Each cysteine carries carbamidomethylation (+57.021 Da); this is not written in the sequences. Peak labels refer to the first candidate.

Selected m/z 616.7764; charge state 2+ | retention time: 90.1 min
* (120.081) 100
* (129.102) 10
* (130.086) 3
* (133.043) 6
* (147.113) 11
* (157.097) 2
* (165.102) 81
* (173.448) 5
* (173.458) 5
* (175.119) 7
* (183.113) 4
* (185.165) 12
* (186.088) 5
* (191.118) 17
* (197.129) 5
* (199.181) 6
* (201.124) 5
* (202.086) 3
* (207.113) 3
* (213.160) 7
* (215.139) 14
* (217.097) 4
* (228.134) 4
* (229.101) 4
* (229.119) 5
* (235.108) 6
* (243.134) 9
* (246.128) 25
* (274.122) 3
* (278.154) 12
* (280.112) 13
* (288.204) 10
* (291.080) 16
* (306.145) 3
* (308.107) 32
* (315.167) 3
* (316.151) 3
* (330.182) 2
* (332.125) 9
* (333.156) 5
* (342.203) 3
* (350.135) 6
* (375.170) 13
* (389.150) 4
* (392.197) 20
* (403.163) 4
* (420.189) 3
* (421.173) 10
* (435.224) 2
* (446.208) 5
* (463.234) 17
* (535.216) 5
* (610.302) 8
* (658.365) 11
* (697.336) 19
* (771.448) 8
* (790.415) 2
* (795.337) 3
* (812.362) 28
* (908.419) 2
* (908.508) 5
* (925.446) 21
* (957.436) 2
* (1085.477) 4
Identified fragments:
mz,ion
147.113,y1+
278.154,y2+
392.197,y3+
463.234,y4+
610.302,y5+
697.336,y6+
812.362,y7+
925.446,y8+
1085.477,y9+
308.107,b2+
129.102,y1-H2O+
130.086,y1-NH3+
375.170,y3-NH3+
446.208,y4-NH3+
795.337,y7-NH3+
908.419,y8-NH3+
280.112,a2+
186.088,AN internal
201.124,IN[+0.9840]-CO internal
207.113,SF-CO internal
217.097,SF-H2O internal
229.119,IN[+0.9840] internal
235.108,SF internal
246.128,CI-CO internal
274.122,CI internal
306.145,SFA internal
316.151,IN[+0.9840]S internal
332.125,N[+0.9840]SF-H2O internal
333.156,FAN internal
350.135,N[+0.9840]SF internal
389.150,CIN[+0.9840] internal
420.189,SFAN internal
421.173,N[+0.9840]SFA internal
120.081,immonium F
133.043,immonium C(cam)
Candidate: FCIN[+0.9840]SFANMK
Estimated confidence: almost certain
Also possible: none
PTMs: deamidation on N4
Chemical formula: C54H81N13O16S2
Theoretical neutral mass: 1231.5366 Da
Precursor mass error: +1.4 ppm
Bonds covered: 9 of 9
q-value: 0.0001
Source protein: 3-oxoacyl-[acyl-carrier-protein] synthase 2 (fabF, D5RC74)
Location: 197-206

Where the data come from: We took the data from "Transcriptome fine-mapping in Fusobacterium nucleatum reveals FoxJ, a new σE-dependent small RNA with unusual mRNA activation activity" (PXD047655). The origin of the sample is Fusobacterium nucleatum subsp. nucleatum ATCC 23726. Sample details: strain: ATCC 23726; material: cells; genome: NZ_CP028109.1. The sample was digested using trypsin. MS instrument: Orbitrap Fusion | fragmentation: HCD.